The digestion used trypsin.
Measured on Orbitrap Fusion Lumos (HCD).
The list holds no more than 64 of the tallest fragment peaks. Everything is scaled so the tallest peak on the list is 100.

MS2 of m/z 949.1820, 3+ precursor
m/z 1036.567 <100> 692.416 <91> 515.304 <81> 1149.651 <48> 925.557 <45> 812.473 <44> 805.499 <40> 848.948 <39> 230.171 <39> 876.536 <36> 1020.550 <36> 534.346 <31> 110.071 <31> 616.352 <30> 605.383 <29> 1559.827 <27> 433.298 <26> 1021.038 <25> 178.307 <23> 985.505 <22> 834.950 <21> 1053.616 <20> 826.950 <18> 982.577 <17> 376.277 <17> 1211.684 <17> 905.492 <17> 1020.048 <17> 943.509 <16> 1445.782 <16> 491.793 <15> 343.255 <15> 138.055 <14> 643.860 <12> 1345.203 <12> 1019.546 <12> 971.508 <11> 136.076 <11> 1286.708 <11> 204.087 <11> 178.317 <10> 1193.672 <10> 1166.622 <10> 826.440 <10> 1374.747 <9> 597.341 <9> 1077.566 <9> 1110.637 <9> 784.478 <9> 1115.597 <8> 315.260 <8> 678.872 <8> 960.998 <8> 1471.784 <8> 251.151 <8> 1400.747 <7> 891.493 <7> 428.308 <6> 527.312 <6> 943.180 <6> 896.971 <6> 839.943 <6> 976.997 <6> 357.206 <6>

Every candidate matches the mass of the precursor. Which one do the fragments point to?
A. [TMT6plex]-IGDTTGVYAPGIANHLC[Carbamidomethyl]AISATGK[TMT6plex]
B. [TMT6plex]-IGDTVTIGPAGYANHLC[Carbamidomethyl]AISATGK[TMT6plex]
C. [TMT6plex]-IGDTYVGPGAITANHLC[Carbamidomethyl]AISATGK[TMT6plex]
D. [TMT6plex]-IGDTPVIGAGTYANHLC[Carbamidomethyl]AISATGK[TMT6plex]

D, peptide [TMT6plex]-IGDTPVIGAGTYANHLC[Carbamidomethyl]AISATGK[TMT6plex].

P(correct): 0.99
Assignments: 376.277 [y1]; 433.298 [y2]; 534.346 [y3]; 605.383 [y4]; 692.416 [y5]; 805.499 [y6]; 876.536 [y7]; 1036.567 [y8]; 1149.651 [y9]; 1286.708 [y10]; 643.860 [y10 2+]; 1400.747 [y11]; 1471.784 [y12]; 896.971 [y15 2+]; 960.998 [y17 2+]; 1115.597 [y20 2+]; 343.255 [b1]; 515.304 [b3]; 616.352 [b4]; 812.473 [b6]; 925.557 [b7]; 982.577 [b8]; 1053.616 [b9]; 1110.637 [b10]; 1211.684 [b11]; 1374.747 [b12]; 1445.782 [b13]; 1559.827 [b14]; 848.948 [b15 2+]; 905.492 [b16 2+]; 985.505 [b17 2+]; 1077.566 [b19 2+]; 1019.546 [y8-NH3]; 1193.672 [b11-H2O]; 839.943 [b15-H2O 2+]; 976.997 [b17-NH3 2+]; 315.260 [a1]; 784.478 [a6]; 943.180 [precursor-H2O 3+]; 943.509 [precursor-NH3 3+]; 251.151 [int HL]; 110.071 [Imm-H]; 136.076 [Imm-Y]; 230.171 [whole tag]